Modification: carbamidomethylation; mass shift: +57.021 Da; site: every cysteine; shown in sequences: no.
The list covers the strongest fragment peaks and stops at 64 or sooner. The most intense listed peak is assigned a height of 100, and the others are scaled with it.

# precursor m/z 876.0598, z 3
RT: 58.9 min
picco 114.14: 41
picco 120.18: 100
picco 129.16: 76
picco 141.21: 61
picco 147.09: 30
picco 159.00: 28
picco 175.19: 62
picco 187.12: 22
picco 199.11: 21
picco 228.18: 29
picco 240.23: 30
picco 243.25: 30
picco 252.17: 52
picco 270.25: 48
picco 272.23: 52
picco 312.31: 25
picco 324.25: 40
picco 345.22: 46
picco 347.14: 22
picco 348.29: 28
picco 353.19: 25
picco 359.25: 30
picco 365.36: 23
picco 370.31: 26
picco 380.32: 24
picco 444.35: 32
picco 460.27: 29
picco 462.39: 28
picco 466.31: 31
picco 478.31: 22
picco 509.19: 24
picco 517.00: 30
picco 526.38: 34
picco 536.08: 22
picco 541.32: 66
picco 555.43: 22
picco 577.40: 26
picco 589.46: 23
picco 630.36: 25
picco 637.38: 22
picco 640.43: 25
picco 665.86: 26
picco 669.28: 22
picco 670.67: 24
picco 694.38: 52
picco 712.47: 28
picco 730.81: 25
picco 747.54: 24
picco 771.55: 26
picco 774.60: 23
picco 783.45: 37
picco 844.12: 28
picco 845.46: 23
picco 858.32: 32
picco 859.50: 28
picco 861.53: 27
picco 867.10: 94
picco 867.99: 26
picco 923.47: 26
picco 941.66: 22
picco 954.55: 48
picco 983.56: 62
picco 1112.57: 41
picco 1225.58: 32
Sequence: QPQDKDTM(+15.99)FAFSMEGNNQPTAPR
Probability correct: 0.55
Could also be: QPQDKDTMFAFSM(+15.99)EGNNQPTAPR (prob. 0.35)
Localization is not certain.
Ion assignments, taking the likeliest candidate:
* 175.19 = y(1) +R
* 272.23 = y(2) +P
* 444.35 = y(4) +TA
* 541.32 = y(5) +P
* 669.28 = y(6) +Q
* 783.45 = y(7) +N
* 954.55 = y(9) +GN
* 712.47 = b(6)
* 694.38 = b(6)-H2O
* 120.18 = immonium F

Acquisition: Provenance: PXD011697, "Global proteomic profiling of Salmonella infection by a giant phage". The sample derives from Salmonella phage SPN3US. The study asks whether mass spectrometry can characterise the proteome of the giant Salmonella phage SPN3US during liquid infection of Salmonella Typhimurium. Cultures were infected with phage or mock-infected with buffer and sampled at several time points after infection. Whole-cell proteins were separated by SDS-PAGE and each lane was cut into slices for LC-MS/MS. Sample conditions: material: cells; medium: M9CA medium with glucose. Digestion protease: trypsin. Instrument for these spectra: Orbitrap Fusion Lumos. MS2 resolution: low (0.5 m/z tolerance).